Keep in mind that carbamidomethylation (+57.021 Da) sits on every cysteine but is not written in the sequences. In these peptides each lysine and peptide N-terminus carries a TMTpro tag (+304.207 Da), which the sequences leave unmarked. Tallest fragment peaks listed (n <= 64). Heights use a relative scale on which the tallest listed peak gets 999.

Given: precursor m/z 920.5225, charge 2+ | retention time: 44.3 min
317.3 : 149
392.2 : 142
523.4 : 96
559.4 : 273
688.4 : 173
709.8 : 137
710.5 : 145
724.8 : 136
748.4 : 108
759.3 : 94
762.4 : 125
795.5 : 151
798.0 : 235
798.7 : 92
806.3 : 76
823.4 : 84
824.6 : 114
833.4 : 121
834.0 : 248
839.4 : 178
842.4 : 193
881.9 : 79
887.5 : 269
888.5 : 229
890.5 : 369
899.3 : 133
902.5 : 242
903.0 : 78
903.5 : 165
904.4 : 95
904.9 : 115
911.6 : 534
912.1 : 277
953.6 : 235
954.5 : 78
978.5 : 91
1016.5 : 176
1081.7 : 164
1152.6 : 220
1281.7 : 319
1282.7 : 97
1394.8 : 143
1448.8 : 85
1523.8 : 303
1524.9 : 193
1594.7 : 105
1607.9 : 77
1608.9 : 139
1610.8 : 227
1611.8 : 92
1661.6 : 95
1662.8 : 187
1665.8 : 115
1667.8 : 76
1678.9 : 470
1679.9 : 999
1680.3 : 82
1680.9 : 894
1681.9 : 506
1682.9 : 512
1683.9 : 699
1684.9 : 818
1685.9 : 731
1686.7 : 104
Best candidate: SKEQAELEAAR
Match confidence: firm, 99%
Calculated monoisotopic mass: 1839.0347 Da
Share of listed intensity explained: 30%
Bonds covered: 10 of 10
Protein: Plectin (PLEC, Q15149)
Taxon: Homo sapiens
Precursor neutral mass: 1839.030 Da
Order not fixed by the main ion series: none
Marked peaks: [(317.3, "y3+"), (392.2, "b1+"), (559.4, "y5+"), (688.4, "y6+"), (724.8, "y10++"), (759.3, "y7+"), (762.4, "b8++"), (798.0, "b9++"), (824.6, "b2+"), (887.5, "y8+"), (911.6, "parent-H2O++"), (953.6, "b3+"), (954.5, "b3+ isotope"), (1016.5, "y9+"), (1081.7, "b4+"), (1152.6, "b5+"), (1281.7, "b6+"), (1282.7, "b6+ isotope"), (1394.8, "b7+"), (1448.8, "y10+"), (1523.8, "b8+"), (1524.9, "b8+ isotope"), (1665.8, "b10+")]

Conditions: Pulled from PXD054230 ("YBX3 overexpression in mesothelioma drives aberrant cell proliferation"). The analysed material came from Homo sapiens. Sample conditions: material: cultured cells; mixed conditions: mesothelioma patient-derived cell lines 7T, 8T, 13T and healthy primary control cells. Protease: trypsin. Instrument: Orbitrap Fusion Lumos; fragmentation: CID. Fragment masses are of low resolution, good to about 0.5 m/z.